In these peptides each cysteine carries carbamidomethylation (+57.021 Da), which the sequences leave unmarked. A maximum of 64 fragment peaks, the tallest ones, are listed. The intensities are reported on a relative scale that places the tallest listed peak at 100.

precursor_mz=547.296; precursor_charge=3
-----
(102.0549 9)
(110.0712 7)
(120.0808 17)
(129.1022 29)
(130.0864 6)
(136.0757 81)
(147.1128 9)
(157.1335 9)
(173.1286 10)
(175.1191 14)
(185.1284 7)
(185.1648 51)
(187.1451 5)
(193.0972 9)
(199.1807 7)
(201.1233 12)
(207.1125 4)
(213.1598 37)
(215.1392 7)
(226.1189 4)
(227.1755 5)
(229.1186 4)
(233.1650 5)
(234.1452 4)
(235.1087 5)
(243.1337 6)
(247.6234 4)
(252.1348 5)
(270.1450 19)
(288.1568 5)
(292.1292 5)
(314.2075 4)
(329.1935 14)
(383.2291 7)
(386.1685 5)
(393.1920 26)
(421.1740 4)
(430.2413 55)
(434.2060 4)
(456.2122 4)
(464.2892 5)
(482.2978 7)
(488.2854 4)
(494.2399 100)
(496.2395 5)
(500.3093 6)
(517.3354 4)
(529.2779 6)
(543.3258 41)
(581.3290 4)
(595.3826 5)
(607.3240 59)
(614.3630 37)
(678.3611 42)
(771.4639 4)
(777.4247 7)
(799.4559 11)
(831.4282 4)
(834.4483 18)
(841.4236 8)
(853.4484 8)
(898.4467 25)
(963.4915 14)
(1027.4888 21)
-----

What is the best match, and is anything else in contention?
VLLSSIEGYAITAM[Oxidation]R
Probability: 99%

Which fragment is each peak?
494.2399 (y4); 136.0757 (immonium Y); 607.3240 (y5); 430.2413 (y4-CH4SO); 185.1648 (a2); 678.3611 (y6); 543.3258 (y5-CH4SO); 213.1598 (b2); 614.3630 (y6-CH4SO); 393.1920 (y3); 898.4467 (y8); 1027.4888 (y9); 270.1450 (int. LSS-H2O); 834.4483 (y8-CH4SO); 963.4915 (y9-CH4SO); 175.1191 (y1); 329.1935 (y3-CH4SO); 201.1233 (int. LS); 799.4559 (b8); 173.1286 (int. LS-CO); 102.0549 (immonium E); 157.1335 (int. AI-CO); 841.4236 (y7); 199.1807 (int. LL-CO); 185.1284 (int. AI); 482.2978 (b5-H2O); 215.1392 (int. IT); 777.4247 (y7-CH4SO); 243.1337 (int. IE); 500.3093 (b5); 595.3826 (b6-H2O); 187.1451 (int. IT-CO); 227.1755 (int. LL); 292.1292 (int. GYA); 235.1087 (int. YA); 288.1568 (int. LSS); 771.4639 (a8); 421.1740 (int. EGYA); 247.6234 (y4++); 207.1125 (int. YA-CO); 314.2075 (int. LLS)

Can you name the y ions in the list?
y1, y3, y4, y5, y6, y7, y8 and y9.

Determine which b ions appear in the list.
b2, b5 and b8.

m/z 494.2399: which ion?
At m/z 494.2399 the ion is y4, which denotes the last 4 residues (TAMR), charge 1+.

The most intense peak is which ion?
Assignment for m/z 494.2399: y4, i.e. the last 4 residues (TAMR), charge 1+.